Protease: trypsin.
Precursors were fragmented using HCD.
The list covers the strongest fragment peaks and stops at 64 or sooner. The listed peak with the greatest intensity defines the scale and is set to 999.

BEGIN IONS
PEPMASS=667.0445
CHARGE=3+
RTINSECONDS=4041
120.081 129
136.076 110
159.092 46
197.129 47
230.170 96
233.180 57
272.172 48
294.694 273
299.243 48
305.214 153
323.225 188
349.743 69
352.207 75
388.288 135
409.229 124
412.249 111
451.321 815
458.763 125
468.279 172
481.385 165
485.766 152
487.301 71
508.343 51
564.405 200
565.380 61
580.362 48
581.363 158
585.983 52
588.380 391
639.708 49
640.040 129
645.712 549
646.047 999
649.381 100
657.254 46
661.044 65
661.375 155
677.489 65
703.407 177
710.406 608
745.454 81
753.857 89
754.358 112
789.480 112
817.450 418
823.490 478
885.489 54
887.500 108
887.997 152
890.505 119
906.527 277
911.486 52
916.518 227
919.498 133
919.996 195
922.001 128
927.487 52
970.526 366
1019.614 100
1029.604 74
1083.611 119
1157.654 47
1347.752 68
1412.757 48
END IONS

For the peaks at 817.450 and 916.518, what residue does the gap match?
Gap: 99.068 | Match: valine (V) | Residue mass: 99.068

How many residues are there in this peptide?
A total of 11 residues.

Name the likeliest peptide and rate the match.
1. (+304.21)-YLELM(+15.99)IVNDHK(+304.21), probability 0.99

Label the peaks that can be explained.
136.076 is imm(Y); 294.694 is y2++; 305.214 is whole tag; 352.207 is y3++; 409.229 is y4++; 451.321 is y1; 458.763 is y5++; 468.279 is b1; 581.363 is b2; 588.380 is y2; 645.712 is precursor-CH4SO+++; 646.047 is precursor-CH4SO+++ iso1; 661.044 is precursor-H2O+++; 661.375 is precursor-NH3+++; 703.407 is y3; 710.406 is b3; 817.450 is y4; 823.490 is b4; 906.527 is b5-CH4SO; 916.518 is y5; 970.526 is b5; 1019.614 is b6-CH4SO; 1029.604 is y6; 1083.611 is b6; 1347.752 is b9-CH4SO

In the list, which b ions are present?
b1, b2, b3, b4, b5 and b6.

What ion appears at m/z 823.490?
mz=823.490; ion=b4; description=the first 4 residues (YLEL), charge 1+